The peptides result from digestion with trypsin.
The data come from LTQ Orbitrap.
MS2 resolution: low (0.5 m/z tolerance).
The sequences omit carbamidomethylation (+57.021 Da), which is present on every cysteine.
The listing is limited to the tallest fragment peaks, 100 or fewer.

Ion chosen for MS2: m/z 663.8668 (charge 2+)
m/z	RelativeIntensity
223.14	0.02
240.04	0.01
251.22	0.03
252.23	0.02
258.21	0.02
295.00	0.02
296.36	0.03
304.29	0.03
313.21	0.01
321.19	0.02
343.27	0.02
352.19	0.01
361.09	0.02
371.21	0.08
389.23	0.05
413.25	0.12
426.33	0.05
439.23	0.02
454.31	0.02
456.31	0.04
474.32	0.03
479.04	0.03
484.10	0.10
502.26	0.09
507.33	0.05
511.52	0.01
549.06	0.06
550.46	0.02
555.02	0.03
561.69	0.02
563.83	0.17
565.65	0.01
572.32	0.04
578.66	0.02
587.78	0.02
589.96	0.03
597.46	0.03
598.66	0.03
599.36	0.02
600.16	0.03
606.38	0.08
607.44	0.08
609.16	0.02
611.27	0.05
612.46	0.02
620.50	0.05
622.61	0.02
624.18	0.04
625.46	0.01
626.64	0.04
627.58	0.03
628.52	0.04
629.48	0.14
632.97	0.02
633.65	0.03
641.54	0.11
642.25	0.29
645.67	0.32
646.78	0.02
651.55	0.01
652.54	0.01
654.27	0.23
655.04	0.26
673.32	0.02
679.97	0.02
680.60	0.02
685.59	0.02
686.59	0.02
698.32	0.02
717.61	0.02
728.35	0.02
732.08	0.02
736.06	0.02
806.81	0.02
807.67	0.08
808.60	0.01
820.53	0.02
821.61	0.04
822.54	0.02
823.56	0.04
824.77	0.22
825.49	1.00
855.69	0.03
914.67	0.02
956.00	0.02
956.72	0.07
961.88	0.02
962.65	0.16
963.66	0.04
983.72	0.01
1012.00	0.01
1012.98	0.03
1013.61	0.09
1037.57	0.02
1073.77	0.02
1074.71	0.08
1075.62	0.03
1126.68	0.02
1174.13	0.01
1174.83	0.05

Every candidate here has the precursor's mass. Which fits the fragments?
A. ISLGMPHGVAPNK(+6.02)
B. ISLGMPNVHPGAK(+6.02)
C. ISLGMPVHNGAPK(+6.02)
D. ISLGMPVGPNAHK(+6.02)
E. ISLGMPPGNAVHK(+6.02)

Candidate D: ISLGMPVGPNAHK(+6.02). How many b and y ions match? 18 for A, 15 for B, 18 for C, 20 for D and 17 for E.

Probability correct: 99%
Explained peaks:
  296.36 b(3)-H2O
  361.09 y(3)
  371.21 b(4)
  413.25 y(8)++
  474.32 a(5)
  502.26 b(5)
  507.33 y(10)++
  563.83 y(11)++
  572.32 y(5)
  599.36 b(6)
  629.48 y(6)
  655.04 prec-H2O++
  698.32 b(7)
  825.49 y(8)
  1013.61 y(10)
  1037.57 b(11)
  1174.83 b(12)